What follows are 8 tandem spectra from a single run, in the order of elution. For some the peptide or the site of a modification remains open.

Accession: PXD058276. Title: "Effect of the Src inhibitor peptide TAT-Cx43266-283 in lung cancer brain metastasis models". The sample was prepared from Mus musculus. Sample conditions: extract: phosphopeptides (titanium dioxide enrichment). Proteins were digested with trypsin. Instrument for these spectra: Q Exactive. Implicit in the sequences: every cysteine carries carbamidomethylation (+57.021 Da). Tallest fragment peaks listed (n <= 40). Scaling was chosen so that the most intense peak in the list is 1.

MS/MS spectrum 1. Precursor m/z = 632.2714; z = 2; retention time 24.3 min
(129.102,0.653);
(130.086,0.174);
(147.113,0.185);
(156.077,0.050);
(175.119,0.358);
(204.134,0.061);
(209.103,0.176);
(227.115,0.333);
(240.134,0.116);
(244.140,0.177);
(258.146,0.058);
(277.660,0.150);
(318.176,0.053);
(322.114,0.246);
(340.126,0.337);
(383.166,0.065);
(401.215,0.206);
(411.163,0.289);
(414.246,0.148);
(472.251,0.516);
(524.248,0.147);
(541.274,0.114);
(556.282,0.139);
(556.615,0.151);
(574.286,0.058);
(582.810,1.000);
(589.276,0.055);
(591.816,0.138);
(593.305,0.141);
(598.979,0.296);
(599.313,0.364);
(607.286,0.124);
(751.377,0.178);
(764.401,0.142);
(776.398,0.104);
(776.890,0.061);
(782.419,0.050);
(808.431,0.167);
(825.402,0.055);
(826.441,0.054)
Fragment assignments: 129.102 = y1-H2O, 130.086 = y1-NH3, 147.113 = y1, 204.134 = y2, 318.176 = y4, 322.114 = b3-H2O, 340.126 = b3, 383.166 = a4, 411.163 = b4, 472.251 = y6, 524.248 = b5, 541.274 = y7-H3PO4, 607.286 = b6-H2O, 826.441 = y10-H3PO4
Sequence: SDHALTS[Phospho]PGGGGK - 90%; alternatively SDHALT[Phospho]SPGGGGK - 10%
The fragments leave the site open.
Calculated monoisotopic mass: 1262.5292 Da | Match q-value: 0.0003

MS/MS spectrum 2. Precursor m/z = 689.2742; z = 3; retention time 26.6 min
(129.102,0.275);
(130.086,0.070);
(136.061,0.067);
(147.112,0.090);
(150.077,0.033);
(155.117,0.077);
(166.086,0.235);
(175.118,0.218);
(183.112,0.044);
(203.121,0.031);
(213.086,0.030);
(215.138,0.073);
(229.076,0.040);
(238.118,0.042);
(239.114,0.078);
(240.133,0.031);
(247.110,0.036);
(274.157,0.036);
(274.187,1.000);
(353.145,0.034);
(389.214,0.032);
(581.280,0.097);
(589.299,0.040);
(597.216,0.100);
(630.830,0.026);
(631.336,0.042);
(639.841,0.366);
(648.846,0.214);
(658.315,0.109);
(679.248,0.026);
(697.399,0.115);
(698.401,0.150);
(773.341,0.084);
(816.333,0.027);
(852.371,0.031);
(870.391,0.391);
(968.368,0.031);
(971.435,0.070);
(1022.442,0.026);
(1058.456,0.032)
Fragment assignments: 175.118 = y1, 183.112 = b2-CH4SO, 213.086 = internal PD, 239.114 = internal HT, 247.110 = b2, 274.187 = y2, 389.214 = y3, 658.315 = y6-H3PO4, 773.341 = y7-H3PO4, 870.391 = y8-H3PO4, 968.368 = y8, 971.435 = y9-H3PO4
Sequence: VM[Oxidation]HTQCHSTPDS[Phospho]AEDVR - 99%
Calculated monoisotopic mass: 2064.8031 Da | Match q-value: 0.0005

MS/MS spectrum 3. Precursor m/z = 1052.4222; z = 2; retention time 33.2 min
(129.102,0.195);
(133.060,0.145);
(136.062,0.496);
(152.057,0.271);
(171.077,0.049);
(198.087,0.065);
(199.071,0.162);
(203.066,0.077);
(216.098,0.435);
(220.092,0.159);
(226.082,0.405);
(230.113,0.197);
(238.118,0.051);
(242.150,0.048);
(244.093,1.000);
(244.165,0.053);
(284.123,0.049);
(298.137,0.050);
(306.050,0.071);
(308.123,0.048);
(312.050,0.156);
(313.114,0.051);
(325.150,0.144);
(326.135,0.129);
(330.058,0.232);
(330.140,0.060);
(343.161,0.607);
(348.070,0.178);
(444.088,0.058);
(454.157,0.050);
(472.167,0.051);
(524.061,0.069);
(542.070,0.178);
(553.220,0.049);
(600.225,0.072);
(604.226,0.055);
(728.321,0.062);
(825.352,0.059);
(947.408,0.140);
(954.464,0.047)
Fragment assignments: 133.060 = y1, 203.066 = y2-NH3, 216.098 = a2, 220.092 = y2, 226.082 = b2-H2O, 230.113 = internal TQ, 244.093 = b2, 325.150 = b3-H2O, 326.135 = b3-NH3, 330.140 = y3-H2O, 343.161 = b3, 604.226 = y6-NH3, 947.408 = y9-H3PO4
Sequence: NEVNGTSEDIKS[Phospho]EGDTQSN - 65%; alternatively NEVNGTSEDIKSEGDT[Phospho]QSN - 10%; alternatively NEVNGTS[Phospho]EDIKSEGDTQSN - 10%
The fragments leave the site open.

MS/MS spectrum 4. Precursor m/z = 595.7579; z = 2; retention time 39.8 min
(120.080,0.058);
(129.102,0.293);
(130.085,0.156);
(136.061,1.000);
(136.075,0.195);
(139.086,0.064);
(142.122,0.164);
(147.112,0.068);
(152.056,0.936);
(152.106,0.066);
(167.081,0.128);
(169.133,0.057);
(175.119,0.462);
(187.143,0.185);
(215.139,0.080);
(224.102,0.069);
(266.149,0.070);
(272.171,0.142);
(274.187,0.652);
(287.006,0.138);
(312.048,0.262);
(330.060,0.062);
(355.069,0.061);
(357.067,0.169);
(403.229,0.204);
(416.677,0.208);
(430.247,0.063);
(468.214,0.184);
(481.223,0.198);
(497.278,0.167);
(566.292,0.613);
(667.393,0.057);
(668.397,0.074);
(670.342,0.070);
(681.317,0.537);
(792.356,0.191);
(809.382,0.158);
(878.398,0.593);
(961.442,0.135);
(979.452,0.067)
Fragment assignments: 136.075 = Imm-Y, 175.119 = y1, 187.143 = a2, 215.139 = b2, 274.187 = y2, 403.229 = y3, 566.292 = y4, 681.317 = y5, 792.356 = y6-NH3, 809.382 = y6, 878.398 = y7-H3PO4, 979.452 = y8-H3PO4
Sequence: LTS[Phospho]QDYEVR - 99%
Calculated monoisotopic mass: 1189.5016 Da | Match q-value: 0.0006

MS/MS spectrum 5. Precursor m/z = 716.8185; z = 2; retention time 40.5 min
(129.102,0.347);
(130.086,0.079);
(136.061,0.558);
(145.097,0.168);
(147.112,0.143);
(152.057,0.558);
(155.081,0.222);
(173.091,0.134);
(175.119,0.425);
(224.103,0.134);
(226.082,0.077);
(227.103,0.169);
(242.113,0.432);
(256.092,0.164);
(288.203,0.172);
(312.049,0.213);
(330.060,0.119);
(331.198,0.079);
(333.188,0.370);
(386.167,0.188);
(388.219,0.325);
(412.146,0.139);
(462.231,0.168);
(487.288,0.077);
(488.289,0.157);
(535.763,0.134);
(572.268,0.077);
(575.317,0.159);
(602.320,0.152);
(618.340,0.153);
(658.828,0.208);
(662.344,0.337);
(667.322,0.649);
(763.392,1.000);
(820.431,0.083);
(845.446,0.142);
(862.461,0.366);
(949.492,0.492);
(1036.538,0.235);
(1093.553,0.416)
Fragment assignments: 145.097 = a2, 155.081 = b2-H2O, 173.091 = b2, 175.119 = y1, 242.113 = b3-H3PO4, 333.188 = y3, 386.167 = b5-H3PO4, 462.231 = y4, 572.268 = b7-H3PO4, 575.317 = y5, 662.344 = y6, 763.392 = y7, 862.461 = y8, 949.492 = y9, 1093.553 = y11
Sequence: TAS[Phospho]GSSVTSLEGTR - 85%; alternatively T[Phospho]ASGSSVTSLEGTR - 10%
The fragments leave the site open.
Calculated monoisotopic mass: 1431.6243 Da

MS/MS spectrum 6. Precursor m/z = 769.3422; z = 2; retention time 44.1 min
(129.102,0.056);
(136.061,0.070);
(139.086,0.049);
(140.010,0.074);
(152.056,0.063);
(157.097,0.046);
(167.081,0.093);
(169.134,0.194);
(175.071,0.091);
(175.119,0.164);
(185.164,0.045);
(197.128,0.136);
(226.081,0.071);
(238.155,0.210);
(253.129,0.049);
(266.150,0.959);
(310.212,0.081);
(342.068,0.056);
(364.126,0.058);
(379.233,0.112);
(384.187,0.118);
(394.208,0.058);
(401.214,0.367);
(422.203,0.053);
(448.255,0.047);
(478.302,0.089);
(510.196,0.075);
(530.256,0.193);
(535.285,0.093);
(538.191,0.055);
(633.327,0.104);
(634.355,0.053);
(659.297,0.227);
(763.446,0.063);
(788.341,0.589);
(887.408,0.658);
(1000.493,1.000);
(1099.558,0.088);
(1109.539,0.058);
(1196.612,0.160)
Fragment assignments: 169.134 = internal PV-CO, 175.071 = b2, 175.119 = y1, 197.128 = internal PV, 310.212 = internal PVL, 342.068 = b3, 364.126 = internal S[Phospho]PV, 384.187 = y3-NH3, 401.214 = y3, 510.196 = a5, 530.256 = y4, 538.191 = b5, 633.327 = y11-H3PO4 2+, 659.297 = y5, 788.341 = y6, 887.408 = y7, 1000.493 = y8, 1099.558 = y9, 1196.612 = y10
Sequence: SSS[Phospho]PVLVEEEPER - 98%
Calculated monoisotopic mass: 1536.6709 Da | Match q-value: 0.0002

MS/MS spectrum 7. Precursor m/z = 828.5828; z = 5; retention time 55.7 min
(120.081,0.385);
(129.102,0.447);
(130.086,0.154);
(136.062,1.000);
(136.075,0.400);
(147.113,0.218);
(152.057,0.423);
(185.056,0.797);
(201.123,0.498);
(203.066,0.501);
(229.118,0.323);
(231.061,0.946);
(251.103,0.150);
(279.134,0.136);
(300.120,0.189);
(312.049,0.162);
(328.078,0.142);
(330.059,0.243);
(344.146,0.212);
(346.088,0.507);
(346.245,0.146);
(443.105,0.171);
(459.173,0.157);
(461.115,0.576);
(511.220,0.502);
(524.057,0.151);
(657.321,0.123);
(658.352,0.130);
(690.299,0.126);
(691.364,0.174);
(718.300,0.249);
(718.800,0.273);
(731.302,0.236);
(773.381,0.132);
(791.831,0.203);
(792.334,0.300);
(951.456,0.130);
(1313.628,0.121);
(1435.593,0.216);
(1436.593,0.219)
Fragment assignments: 129.102 = y1-H2O, 130.086 = y1-NH3, 136.075 = Imm-Y, 147.113 = y1, 657.321 = y12 2+, 658.352 = y6, 773.381 = y7, 1313.628 = y12
Sequence: QSPDHPTLGASVLHITENGPTEVDYS[Phospho]PSDIQDSSLSHK - 20%; alternatively QS[Phospho]PDHPTLGASVLHITENGPTEVDYSPSDIQDSSLSHK - 15%; alternatively QSPDHPTLGAS[Phospho]VLHITENGPTEVDYSPSDIQDSSLSHK - 5%
The fragments leave the site open.

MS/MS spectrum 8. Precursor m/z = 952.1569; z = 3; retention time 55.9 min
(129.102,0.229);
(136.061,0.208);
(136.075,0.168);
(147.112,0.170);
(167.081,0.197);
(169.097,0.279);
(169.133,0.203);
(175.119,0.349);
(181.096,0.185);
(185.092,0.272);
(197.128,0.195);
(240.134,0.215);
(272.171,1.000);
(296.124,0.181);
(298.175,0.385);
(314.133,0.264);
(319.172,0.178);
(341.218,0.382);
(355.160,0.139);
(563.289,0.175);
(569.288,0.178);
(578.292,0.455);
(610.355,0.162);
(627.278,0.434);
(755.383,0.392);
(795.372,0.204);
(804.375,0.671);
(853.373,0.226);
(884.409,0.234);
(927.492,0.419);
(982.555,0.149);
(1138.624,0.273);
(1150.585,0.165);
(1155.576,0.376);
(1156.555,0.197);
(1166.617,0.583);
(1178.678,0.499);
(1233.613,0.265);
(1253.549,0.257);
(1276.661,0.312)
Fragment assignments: 129.102 = y1-H2O, 147.112 = y1, 240.134 = internal APA, 296.124 = internal PSE-H2O, 298.175 = internal PVT, 314.133 = internal PSE, 341.218 = y3, 610.355 = y6-H3PO4, 927.492 = b8, 982.555 = y10-H3PO4, 1138.624 = a11, 1155.576 = y23-NH3 2+, 1166.617 = b11, 1178.678 = y12-H3PO4, 1276.661 = y12
Sequence: LREELQSAPAAPSEVPVTTAVSLS[Phospho]PPK - 70%; alternatively LREELQSAPAAPSEVPVTTAVS[Phospho]LSPPK - 20%
The fragments leave the site open.